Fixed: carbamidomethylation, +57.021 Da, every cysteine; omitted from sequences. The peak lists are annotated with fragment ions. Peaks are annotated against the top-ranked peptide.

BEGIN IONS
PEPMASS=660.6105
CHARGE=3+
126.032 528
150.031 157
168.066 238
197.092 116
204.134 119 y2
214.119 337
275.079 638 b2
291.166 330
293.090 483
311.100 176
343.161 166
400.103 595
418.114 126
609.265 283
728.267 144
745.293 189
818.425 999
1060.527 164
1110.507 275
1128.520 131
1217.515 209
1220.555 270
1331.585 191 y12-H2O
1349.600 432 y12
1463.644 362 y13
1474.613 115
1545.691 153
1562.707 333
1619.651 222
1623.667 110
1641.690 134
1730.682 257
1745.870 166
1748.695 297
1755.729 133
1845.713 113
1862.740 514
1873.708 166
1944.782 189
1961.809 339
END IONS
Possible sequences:
1) NCEINMCSPNPCKNGGK, probability 0.90
Formula: C76H126N26O28S4
Mass error: -1.1 ppm
Share of listed intensity explained: 16%
Bond coverage: 4 of 16
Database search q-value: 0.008
Protein: EGF-like domain-containing protein (A0A913YSN6)
Measured neutral mass: 1978.810 Da

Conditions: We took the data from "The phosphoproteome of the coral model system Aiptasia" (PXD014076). Organism of origin: Exaiptasia diaphana. The sample: material: whole anemones; extract: TiO2 phosphopeptide enrichment after high pH fractionation. Digestion was done with trypsin. Charge deconvolution was applied to those fragments whose charge was readable.